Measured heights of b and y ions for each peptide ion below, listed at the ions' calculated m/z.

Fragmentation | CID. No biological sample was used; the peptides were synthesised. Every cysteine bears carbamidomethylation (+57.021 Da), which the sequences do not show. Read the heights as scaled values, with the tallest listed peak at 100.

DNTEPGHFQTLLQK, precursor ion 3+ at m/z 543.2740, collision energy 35
194.63	3	y3++
230.08	10	b2+
331.12	4	b3+
439.26	4	y7++
460.17	4	b4+
501.34	1	y4+
507.79	3	y8++
536.30	3	y9++
584.83	100	y10++
602.39	3	y5+
649.35	16	y11++
699.87	62	y12++
730.45	1	y6+
741.35	3	b13++

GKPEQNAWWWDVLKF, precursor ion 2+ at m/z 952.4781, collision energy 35
294.18	5	y2+
407.27	5	y3+
506.33	8	y4+
540.28	7	b5+
621.36	10	y5+
642.30	2	b10++
654.32	2	b6+
699.81	4	b11++
725.36	6	b7+
746.87	1	y11++
749.35	2	b12++
805.89	4	b13++
807.44	16	y6+
859.92	100	y13++
869.94	8	b14++
911.44	13	b8+
923.97	4	y14++
993.52	20	y7+
1097.52	12	b9+
1179.60	18	y8+
1250.64	9	y9+
1283.60	11	b10+
1364.68	8	y10+
1398.62	14	b11+
1492.74	6	y11+
1497.69	19	b12+
1610.78	27	b13+
1621.78	2	y12+
1718.83	10	y13+

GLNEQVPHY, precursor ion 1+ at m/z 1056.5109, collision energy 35
319.14	8	y2+
414.20	2	b4+
416.19	100	y3+
515.26	7	y4+
542.26	3	b5+
641.33	22	b6+
643.32	4	y5+
738.38	2	b7+
772.36	3	y6+
875.44	32	b8+
886.41	6	y7+

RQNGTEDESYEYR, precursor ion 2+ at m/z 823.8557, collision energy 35
338.18	48	y2+
399.21	2	b3+
467.22	2	y3+
630.29	3	y4+
686.32	17	b6+
717.32	34	y5+
736.80	2	b12++
801.35	100	b7+
846.36	86	y6+
930.39	24	b8+
961.39	20	y7+
1017.42	8	b9+
1090.43	2	y8+
1180.49	9	b10+
1191.48	2	y9+
1248.50	6	y10+
1309.53	75	b11+
1362.54	5	y11+
1472.59	10	b12+
1490.60	6	y12+

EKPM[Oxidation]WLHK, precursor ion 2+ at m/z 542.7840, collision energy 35
258.14	2	b2+
284.17	4	y2+
397.26	3	y3+
414.22	18	y6++
469.73	14	b7++
478.26	14	y7++
502.23	58	b4+
583.34	5	y4+
730.37	2	y5+
801.40	3	b6+
827.42	100	y6+
938.46	14	b7+

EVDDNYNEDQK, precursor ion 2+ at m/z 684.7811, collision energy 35
229.12	5	b2+
275.17	15	y2+
344.15	1	b3+
390.20	39	y3+
455.70	2	y7++
459.17	3	b4+
513.21	5	y8++
519.24	45	y4+
570.73	30	y9++
573.22	5	b5+
620.26	2	y10++
633.28	100	y5+
736.28	8	b6+
796.35	64	y6+
850.32	6	b7+
910.39	32	y7+
979.36	8	b8+
1025.42	24	y8+
1094.39	19	b9+
1140.44	61	y9+
1222.45	7	b10+

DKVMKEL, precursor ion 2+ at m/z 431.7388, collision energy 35
132.10	4	y1+
244.13	25	b2+
260.64	8	y4++
261.14	5	y2+
310.18	1	y5++
343.20	31	b3+
366.19	41	b6++
374.23	100	y6++
389.24	24	y3+
474.24	17	b4+
520.28	58	y4+
602.33	18	b5+
619.35	99	y5+
731.38	11	b6+

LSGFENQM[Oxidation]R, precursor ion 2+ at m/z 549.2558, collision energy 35
175.12	5	y1+
201.12	15	b2+
258.14	7	b3+
322.15	18	y2+
347.15	5	y5++
405.21	11	b4+
420.69	17	y6++
449.20	100	y7++
450.21	21	y3+
492.71	75	y8++
534.26	20	b5+
564.26	69	y4+
648.30	6	b6+
693.30	90	y5+
776.36	5	b7+
840.37	17	y6+
897.39	82	y7+
923.39	4	b8+
984.42	15	y8+

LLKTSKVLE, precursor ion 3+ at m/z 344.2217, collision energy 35
148.06	13	y1+
227.18	9	b2+
228.66	9	b4++
261.14	3	y2+
288.17	1	y5++
336.23	8	b6++
338.70	19	y6++
355.27	2	b3+
385.76	5	b7++
402.74	30	y7++
442.30	16	b8++
459.29	100	y8++
488.31	2	y4+
575.34	4	y5+
676.39	8	y6+
770.51	1	b7+

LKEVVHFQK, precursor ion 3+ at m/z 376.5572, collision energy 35
147.11	6	y1+
186.12	3	b3++
242.19	12	b2+
275.17	3	y2+
280.15	26	y4++
285.19	3	b5++
329.69	9	y5++
353.72	18	b6++
371.23	22	b3+
422.24	28	y3+
427.25	13	b7++
443.74	76	y7++
470.30	6	b4+
491.28	9	b8++
507.79	100	y8++
559.30	17	y4+
569.37	9	b5+
658.37	8	y5+
706.42	1	b6+
757.44	3	y6+
886.48	4	y7+

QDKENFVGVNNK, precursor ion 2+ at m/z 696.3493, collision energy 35
375.20	40	y3+
531.29	80	y5+
574.81	100	y10++
623.30	20	b11++
630.36	40	y6+
891.47	40	y8+
1020.51	20	y9+